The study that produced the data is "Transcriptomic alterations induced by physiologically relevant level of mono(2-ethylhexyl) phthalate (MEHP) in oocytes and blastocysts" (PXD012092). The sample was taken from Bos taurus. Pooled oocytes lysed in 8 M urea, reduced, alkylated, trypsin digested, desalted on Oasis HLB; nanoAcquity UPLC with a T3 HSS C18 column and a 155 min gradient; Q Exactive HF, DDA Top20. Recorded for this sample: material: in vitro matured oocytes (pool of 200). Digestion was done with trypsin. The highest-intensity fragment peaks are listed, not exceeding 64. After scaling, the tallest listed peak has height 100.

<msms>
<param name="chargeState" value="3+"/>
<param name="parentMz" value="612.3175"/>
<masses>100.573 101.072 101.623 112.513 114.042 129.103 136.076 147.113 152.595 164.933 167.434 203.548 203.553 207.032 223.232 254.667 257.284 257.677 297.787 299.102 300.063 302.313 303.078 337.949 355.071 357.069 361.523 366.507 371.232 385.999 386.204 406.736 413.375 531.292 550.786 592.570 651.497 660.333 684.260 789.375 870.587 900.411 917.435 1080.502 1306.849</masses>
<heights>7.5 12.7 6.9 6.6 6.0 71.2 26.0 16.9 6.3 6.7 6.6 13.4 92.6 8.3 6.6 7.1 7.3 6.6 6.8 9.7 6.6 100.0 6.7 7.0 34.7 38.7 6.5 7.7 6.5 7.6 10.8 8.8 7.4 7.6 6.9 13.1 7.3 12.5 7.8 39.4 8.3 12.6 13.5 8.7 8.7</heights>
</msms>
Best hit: KLKEQQYQEEQQQK, 0.90
PTMs: none; Elemental formula: C78H127N23O28; Precursor mass error: +4.7 ppm; Share of listed intensity explained: 33%; Backbone bonds with an ion: 6 of 13; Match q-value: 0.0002; Protein: LIM domain 7 (LMO7, A0A3Q1M7E1); Residues: 1461-1474; Observed mass: 1833.931 Da
Peak identities:
147.113 → y1 +K
531.292 → y4 +QQQ
660.333 → y5 +E
789.375 → y6 +E
917.435 → y7 +Q
1080.502 → y8 +Y
129.103 → y1-H2O
386.204 → y3-NH3
900.411 → y7-NH3
371.232 → LKE internal
101.072 → Q immonium
136.076 → Y immonium